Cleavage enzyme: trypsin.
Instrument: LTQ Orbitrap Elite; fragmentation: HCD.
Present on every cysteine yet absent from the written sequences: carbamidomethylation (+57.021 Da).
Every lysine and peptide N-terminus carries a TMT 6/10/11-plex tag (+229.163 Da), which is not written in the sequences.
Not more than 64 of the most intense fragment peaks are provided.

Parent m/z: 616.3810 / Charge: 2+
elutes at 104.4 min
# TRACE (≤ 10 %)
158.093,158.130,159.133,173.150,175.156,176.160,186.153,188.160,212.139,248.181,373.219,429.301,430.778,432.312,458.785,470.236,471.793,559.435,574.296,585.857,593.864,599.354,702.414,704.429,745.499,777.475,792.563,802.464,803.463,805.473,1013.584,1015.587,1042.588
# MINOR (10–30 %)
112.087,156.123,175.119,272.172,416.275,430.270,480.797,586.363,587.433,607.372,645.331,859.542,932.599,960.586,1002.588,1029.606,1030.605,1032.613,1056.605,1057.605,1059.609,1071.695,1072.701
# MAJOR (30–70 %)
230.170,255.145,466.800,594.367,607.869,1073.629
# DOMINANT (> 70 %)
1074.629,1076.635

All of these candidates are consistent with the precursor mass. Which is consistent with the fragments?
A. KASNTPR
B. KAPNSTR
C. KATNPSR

Best fit: A
Ion matches (b and y): 11 for A, 4 for B and 4 for C.

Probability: 99%
Ions assigned: immonium R-NH3 = 112.087 | y1-NH3 = 158.093 | y1 = 175.119 | whole tag = 230.170 | y2-NH3 = 255.145 | y2 = 272.172 | y3 = 373.219 | b4(2+) = 430.270 | y4-NH3 = 470.236 | b5-H2O(2+) = 471.793 | b5(2+) = 480.797 | a1 = 559.435 | y5 = 574.296 | b1 = 587.433 | p-H2O(2+) = 607.372 | p-NH3(2+) = 607.869 | y6 = 645.331 | b3 = 745.499 | b4 = 859.542 | a5 = 932.599 | b5 = 960.586